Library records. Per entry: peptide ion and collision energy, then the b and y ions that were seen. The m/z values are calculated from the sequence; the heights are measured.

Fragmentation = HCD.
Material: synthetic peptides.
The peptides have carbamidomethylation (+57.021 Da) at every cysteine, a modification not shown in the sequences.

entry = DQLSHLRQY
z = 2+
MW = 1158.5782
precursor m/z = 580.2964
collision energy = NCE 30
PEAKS
182.081=20 "y1"
244.093=999 "b2"
310.140=50 "y2"
357.177=180 "b3"
358.696=90 "y5^2+"
402.212=160 "y6^2+"
425.730=60 "b7^2+"
444.209=50 "b4"
458.754=320 "y7^2+"
466.241=250 "y3"
489.759=200 "b8^2+"
522.783=130 "y8^2+"
579.325=290 "y4"
581.268=110 "b5"
694.352=70 "b6"
716.384=380 "y5"
803.416=819 "y6"
850.453=90 "b7"
916.500=480 "y7"
978.512=30 "b8"

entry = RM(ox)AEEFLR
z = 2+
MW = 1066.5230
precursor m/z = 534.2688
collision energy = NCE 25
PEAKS
175.119=999 "y1"
390.671=90 "b6^2+"
435.271=589 "y3"
504.223=300 "b4"
564.314=390 "y4"
633.266=609 "b5"
764.394=180 "y6"
780.334=460 "b6"
893.419=799 "b7"
911.429=420 "y7"

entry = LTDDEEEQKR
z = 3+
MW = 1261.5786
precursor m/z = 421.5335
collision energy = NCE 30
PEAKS
175.119=440 "y1"
215.139=110 "b2"
216.140=30 "y3^2+"
303.214=120 "y2"
345.182=50 "y5^2+"
409.704=200 "y6^2+"
431.272=200 "y3"
467.217=460 "y7^2+"
524.731=819 "y8^2+"
560.315=290 "y4"
575.255=999 "y9^2+"
689.358=330 "y5"
818.400=200 "y6"
933.427=210 "y7"
1048.454=40 "y8"

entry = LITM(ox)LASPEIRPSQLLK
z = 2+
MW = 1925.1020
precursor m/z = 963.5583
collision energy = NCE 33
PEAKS
147.113=228 "y1"
227.175=300 "b2"
260.197=100 "y2"
328.223=214 "b3"
475.258=300 "b4"
588.343=86 "b5"
659.380=71 "b6"
685.424=86 "y6"
841.525=71 "y7"
850.474=71 "y15^2+"
954.609=86 "y8"
1180.705=999 "y10"
1267.737=785 "y11"
1338.774=728 "y12"
1451.858=200 "y13"

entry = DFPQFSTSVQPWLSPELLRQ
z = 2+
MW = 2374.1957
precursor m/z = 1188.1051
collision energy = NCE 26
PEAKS
147.076=30 "y1"
303.178=50 "y2"
416.262=40 "y3"
488.214=50 "b4"
529.346=30 "y4"
635.282=110 "b5"
722.314=60 "b6"
755.441=250 "y6"
823.362=20 "b7"
842.473=360 "y7"
910.394=30 "b8"
944.502=50 "y16^2+"
955.557=60 "y8"
1009.463=90 "b9"
1057.057=999 "y18^2+"
1115.071=50 "b19^2+"
1130.592=50 "y19^2+"
1137.521=90 "b10"
1141.636=20 "y9"
1238.689=470 "y10"
1366.748=160 "y11"
1552.848=40 "y13"

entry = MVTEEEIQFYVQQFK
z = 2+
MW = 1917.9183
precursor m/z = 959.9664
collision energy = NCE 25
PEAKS
147.113=90 "y1"
231.116=200 "b2"
294.181=200 "y2"
332.164=150 "b3"
422.240=180 "y3"
461.206=120 "b4"
550.298=460 "y4"
590.249=170 "b5"
649.367=370 "y5"
719.292=400 "b6"
794.388=10 "y12^2+"
812.430=559 "y6"
832.376=270 "b7"
844.912=130 "y13^2+"
894.446=20 "y14^2+"
1087.557=999 "y8"
1107.503=190 "b9"
1200.641=509 "y9"
1270.566=110 "b10"
1329.684=420 "y10"
1369.634=100 "b11"
1458.726=300 "y11"
1497.693=30 "b12"
1587.769=140 "y12"
1688.817=200 "y13"

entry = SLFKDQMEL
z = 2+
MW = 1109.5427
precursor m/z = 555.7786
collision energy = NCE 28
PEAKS
132.102=699 "y1"
201.123=649 "b2"
261.145=100 "y2"
348.192=100 "b3"
360.190=50 "b6^2+"
392.185=100 "y3"
591.314=100 "b5"
719.372=599 "b6"
763.365=250 "y6"
850.413=599 "b7"
910.434=999 "y7"
979.455=300 "b8"

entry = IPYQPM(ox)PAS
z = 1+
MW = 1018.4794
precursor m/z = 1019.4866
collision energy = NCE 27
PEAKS
211.144=40 "b2"
274.140=310 "y3"
374.207=40 "b3"
421.175=30 "y4"
502.266=430 "b4"
518.228=999 "y5"
599.319=40 "b5"
646.286=50 "y6"
746.354=350 "b6"
809.350=20 "y7"
906.403=120 "y8"
914.444=80 "b8"